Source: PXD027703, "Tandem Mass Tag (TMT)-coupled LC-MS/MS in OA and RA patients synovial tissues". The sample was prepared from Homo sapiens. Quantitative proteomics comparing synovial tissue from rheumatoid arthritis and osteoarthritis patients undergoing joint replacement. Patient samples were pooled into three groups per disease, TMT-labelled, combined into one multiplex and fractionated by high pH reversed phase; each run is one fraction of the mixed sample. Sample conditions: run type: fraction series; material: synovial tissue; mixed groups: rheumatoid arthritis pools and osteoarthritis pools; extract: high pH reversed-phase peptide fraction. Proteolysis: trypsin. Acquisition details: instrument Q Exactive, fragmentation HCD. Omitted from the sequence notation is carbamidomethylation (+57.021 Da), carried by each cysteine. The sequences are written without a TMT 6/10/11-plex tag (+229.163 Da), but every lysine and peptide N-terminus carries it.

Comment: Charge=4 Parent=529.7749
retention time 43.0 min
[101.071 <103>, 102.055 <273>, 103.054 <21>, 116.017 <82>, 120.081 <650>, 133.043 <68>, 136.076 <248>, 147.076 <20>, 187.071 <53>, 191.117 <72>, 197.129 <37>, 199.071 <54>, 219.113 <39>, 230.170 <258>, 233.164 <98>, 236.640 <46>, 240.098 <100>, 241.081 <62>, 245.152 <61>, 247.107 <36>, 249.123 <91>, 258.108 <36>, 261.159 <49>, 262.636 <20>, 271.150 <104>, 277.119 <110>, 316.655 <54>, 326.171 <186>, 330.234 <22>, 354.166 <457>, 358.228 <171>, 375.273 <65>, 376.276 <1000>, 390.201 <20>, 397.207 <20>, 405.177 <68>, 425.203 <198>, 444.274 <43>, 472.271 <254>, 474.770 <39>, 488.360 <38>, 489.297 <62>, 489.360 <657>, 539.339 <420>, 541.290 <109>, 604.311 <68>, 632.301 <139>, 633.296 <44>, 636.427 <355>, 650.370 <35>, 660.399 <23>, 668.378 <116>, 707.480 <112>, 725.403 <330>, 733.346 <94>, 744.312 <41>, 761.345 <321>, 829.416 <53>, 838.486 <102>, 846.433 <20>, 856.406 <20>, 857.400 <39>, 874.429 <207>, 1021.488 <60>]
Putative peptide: QNCELFEQLGEYK (very high, 99%)
PTMs: only the fixed ones; Precursor mass error: -0.4 ppm; Intensity explained: 65%; Bond coverage: 11 of 12; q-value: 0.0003; From protein: Albumin (ALB, P02768); Species: Homo sapiens; Residues the ladder does not order: E7-Q8
Annotated peaks: 376.276 y(1); 539.339 y(2); 668.378 y(3); 725.403 y(4); 838.486 y(5); 358.228 b(1); 472.271 b(2); 632.301 b(3); 761.345 b(4); 874.429 b(5); 1021.488 b(6); 650.370 y(3)-H2O; 474.770 y(6)-H2O(2+); 744.312 b(4)-NH3; 857.400 b(5)-NH3; 330.234 a(1); 444.274 a(2); 604.311 a(3); 733.346 a(4); 846.433 a(5); 187.071 int GE; 233.164 int LF-CO; 240.098 int EQ-H2O; 249.123 int FE-CO; 258.108 int EQ; 261.159 int LF; 277.119 int FE; 390.201 int ELF; 405.177 int FEQ; 101.071 immonium Q; 102.055 immonium E; 120.081 immonium F; 133.043 immonium C(cam); 136.076 immonium Y; 230.170 whole tag